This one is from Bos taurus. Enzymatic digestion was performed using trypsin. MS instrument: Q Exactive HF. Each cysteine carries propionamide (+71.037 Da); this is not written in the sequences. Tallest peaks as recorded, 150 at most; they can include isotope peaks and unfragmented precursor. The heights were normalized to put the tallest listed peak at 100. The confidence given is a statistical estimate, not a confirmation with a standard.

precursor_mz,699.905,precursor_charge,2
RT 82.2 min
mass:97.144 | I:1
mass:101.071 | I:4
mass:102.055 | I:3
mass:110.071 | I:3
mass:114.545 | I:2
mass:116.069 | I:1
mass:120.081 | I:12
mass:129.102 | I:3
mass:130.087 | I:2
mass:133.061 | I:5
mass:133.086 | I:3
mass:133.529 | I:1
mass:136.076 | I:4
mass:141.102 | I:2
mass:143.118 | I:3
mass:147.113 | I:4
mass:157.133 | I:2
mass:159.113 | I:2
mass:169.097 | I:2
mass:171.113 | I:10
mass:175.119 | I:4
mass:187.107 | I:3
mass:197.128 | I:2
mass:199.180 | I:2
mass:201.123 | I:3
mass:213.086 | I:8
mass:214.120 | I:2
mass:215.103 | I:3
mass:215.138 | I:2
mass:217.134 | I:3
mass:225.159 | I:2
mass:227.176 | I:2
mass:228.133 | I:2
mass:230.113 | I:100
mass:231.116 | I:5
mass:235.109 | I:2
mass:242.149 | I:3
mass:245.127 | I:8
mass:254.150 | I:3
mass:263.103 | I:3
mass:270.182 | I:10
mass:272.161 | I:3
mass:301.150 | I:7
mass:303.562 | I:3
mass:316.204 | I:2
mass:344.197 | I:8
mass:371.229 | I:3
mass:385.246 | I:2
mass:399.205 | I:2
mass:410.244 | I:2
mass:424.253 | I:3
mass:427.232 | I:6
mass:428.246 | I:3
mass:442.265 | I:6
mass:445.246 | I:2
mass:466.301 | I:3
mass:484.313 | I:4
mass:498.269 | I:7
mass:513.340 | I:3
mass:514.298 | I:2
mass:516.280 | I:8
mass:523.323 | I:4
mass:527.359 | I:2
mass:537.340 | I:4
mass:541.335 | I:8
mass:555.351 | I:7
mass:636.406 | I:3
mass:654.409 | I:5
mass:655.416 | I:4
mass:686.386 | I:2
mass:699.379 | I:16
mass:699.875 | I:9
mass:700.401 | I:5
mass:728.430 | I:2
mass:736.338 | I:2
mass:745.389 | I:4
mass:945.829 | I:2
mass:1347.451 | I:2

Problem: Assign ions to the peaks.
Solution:
  133.061 y1
  230.113 y2
  301.150 y3
  745.389 y7
  171.113 b2
  270.182 b3
  484.313 b5
  541.335 b6
  213.086 y2-NH3
  466.301 b5-H2O
  523.323 b6-H2O
  636.406 b7-H2O
  143.118 a2
  513.340 a6
  141.102 AP-CO internal
  169.097 AP internal
  197.128 LT-H2O internal
  201.123 VT internal
  215.138 LT internal
  217.134 PF-CO internal
  245.127 PF internal
  254.150 LTG-H2O internal
  272.161 LTG internal
  344.197 PFV internal
  371.229 VLTG internal
  385.246 AVLT internal
  445.246 PFVT internal
  516.280 PFVTA internal
  120.081 imm(F)
  231.116 y2+i

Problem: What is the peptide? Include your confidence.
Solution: VAVLTGLPFVTAPN
Certainty: 99%